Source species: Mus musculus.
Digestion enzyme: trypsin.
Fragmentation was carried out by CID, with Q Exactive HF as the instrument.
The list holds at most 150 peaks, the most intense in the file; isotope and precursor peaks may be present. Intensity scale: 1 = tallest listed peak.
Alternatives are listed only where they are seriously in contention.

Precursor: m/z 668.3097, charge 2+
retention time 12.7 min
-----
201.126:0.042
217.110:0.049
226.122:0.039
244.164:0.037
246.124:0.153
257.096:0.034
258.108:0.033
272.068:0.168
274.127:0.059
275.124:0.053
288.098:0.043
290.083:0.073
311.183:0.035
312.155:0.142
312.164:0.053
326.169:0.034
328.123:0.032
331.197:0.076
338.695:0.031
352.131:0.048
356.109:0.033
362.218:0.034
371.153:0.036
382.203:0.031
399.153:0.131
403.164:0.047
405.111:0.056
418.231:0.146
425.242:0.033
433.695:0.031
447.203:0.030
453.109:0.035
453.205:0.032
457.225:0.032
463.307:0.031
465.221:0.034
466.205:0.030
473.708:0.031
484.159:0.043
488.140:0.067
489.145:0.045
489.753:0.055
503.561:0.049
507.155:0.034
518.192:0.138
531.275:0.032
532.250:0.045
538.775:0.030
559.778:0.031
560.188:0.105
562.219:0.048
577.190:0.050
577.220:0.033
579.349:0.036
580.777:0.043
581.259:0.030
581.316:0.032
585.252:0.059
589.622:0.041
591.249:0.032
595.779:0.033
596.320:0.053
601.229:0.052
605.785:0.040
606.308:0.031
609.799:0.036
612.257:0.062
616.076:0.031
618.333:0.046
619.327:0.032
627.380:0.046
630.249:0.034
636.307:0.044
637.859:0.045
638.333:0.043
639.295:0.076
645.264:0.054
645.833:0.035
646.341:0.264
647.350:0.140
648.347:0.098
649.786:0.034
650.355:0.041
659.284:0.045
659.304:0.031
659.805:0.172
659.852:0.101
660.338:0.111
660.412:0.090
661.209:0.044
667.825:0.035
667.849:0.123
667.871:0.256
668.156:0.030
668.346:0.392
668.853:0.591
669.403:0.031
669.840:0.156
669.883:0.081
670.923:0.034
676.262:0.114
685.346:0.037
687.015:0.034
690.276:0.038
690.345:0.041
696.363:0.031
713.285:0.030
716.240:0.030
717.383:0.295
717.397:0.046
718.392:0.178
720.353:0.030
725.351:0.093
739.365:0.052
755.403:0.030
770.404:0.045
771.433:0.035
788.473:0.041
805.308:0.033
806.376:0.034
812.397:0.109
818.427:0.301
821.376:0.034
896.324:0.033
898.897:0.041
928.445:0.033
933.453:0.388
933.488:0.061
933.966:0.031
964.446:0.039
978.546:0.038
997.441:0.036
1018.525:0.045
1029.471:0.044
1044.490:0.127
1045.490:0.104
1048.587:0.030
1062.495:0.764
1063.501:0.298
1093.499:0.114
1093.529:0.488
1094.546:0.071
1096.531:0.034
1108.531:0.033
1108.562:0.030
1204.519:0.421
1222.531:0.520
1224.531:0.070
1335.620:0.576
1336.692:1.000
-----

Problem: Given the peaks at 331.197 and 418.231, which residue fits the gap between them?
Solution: The gap is 87.034, which matches serine (S), residue mass 87.032.

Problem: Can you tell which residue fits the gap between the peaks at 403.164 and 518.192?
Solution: A difference of 115.028 is observed; it matches aspartate (D), residue mass 115.027.

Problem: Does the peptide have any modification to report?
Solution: Yes. Present: carbamidomethylation on C2.

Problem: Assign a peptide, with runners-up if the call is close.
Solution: LC[Carbamidomethyl]EDTAVESSPK
Probability correct: 99%

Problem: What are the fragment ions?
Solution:
* 244.16 = y2 +PK
* 331.20 = y3 +S
* 418.23 = y4 +S
* 646.34 = y6 +VE
* 717.38 = y7 +A
* 818.43 = y8 +T
* 933.45 = y9 +D
* 1062.50 = y10 +E
* 1222.53 = y11 +C[Carbamidomethyl]
* 403.16 = b3 +LC[Carbamidomethyl]E
* 518.19 = b4 +D
* 690.28 = b6 +TA
* 1044.49 = y10-18
* 1204.52 = y11-18
* 601.23 = b5-18
* 246.12 = a2
* 659.30 = precursor-18^2
* 647.35 = y6 iso1
* 648.35 = y6 iso2
* 718.39 = y7 iso1
* 1045.49 = y10-18 iso1
* 1063.50 = y10 iso1